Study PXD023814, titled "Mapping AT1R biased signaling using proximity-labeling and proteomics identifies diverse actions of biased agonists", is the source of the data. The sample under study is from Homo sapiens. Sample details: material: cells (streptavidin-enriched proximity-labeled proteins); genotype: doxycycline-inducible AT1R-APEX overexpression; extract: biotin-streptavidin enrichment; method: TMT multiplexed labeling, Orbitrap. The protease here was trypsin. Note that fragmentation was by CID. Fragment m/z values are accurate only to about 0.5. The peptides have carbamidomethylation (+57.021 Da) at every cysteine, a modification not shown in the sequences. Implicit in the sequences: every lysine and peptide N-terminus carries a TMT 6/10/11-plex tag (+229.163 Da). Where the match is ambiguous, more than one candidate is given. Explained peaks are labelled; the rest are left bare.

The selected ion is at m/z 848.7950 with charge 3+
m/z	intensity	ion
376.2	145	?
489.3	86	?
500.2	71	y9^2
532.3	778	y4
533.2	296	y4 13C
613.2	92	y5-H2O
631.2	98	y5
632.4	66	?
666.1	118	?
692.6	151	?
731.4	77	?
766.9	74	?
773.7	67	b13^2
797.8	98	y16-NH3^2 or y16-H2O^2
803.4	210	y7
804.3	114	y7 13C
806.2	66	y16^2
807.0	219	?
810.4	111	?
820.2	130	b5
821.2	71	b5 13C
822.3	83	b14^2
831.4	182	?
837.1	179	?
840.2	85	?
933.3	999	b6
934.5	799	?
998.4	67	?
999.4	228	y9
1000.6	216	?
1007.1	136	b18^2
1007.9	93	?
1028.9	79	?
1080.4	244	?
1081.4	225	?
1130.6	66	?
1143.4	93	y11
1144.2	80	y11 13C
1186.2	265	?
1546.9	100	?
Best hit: NTFEVIPVNSAGSPVGDVPFIR
Match probability: 90%
PTMs: only the fixed ones; Chemical formula: C113[13C]4H183N28[15N]O34; Calculated mass: 2543.3587 Da; Mass error: +1.8 ppm; Intensity explained: 50%; Bonds covered: 8 of 21; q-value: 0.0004; Protein: Disco-interacting protein 2 homolog B (DIP2B, Q9P265); Residues whose order the peaks leave open: N1-V5, P7-A11, G12-S13, G16-D17, P19-R22